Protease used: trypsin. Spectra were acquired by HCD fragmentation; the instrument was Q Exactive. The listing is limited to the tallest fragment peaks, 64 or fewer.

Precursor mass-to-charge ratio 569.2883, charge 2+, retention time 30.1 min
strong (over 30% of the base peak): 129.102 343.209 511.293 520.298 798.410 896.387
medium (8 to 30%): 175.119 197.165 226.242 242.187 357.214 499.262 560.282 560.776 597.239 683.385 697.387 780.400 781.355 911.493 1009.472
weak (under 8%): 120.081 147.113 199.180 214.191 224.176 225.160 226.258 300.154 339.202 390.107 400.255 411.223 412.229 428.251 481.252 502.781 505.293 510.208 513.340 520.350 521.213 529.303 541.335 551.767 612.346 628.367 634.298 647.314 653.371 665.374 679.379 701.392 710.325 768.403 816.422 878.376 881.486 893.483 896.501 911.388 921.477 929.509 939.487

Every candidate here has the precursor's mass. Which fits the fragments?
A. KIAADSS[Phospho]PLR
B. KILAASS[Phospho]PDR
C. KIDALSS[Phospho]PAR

C

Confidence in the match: 0.99
Assignments: 520.298: prec-98(2+), 896.387: y8, 343.209: y3, 798.410: y8-98, 1009.472: y9, 911.493: y9-98, 560.776: prec-17(2+), 781.355: y7, 499.262: y5-98, 175.119: y1, 242.187: b2, 597.239: y5, 683.385: y7-98, 357.214: b3, 560.282: prec-18(2+), 697.387: b7-98, 612.346: y6-98, 541.335: b5, 710.325: y6, 513.340: a5, 428.251: b4, 510.208: y4, 224.176: b2-18, 400.255: a4, 214.191: a2, 225.160: b2-17, 300.154: internal IDA, 339.202: b3-18, 878.376: y8-18, 412.229: y4-98, 411.223: b4-17, 628.367: b6